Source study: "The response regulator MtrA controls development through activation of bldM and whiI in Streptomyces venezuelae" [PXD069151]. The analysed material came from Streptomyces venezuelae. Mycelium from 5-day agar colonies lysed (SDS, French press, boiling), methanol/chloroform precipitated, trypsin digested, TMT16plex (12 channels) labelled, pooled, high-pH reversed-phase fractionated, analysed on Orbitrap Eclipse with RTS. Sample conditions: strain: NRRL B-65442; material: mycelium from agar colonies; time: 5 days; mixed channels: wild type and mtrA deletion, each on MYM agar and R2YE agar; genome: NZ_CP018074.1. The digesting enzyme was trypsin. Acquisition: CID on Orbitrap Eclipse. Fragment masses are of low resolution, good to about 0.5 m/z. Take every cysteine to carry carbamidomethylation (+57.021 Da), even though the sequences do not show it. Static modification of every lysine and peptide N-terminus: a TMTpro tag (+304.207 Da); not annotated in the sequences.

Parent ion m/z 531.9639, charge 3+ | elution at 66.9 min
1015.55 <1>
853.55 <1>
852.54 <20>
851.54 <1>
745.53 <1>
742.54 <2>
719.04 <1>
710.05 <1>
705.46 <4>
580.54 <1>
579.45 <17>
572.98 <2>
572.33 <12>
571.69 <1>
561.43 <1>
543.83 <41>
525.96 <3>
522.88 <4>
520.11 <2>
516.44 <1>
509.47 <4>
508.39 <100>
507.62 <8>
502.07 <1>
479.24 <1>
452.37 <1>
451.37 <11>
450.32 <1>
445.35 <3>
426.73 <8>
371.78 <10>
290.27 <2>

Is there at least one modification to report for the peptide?
No, there is none to report.

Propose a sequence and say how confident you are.
DADVFYAGK
How sure: 99%

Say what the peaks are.
- 290.27: y3 2+
- 371.78: y4 2+
- 426.73: b5 2+
- 445.35: y5 2+
- 451.37: y1
- 452.37: y1 13C
- 508.39: y2
- 509.47: y2 13C
- 525.96: prec-H2O 3+
- 543.83: b7 2+
- 572.33: b8 2+
- 579.45: y3
- 580.54: y3 13C
- 705.46: b4
- 742.54: y4
- 852.54: b5
- 853.55: b5 13C
- 1015.55: b6

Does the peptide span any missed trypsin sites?
Missed cleavages: none.

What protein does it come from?
Diaminopimelate decarboxylase (lysA, A0A5P2AQF6), residues 88 to 96.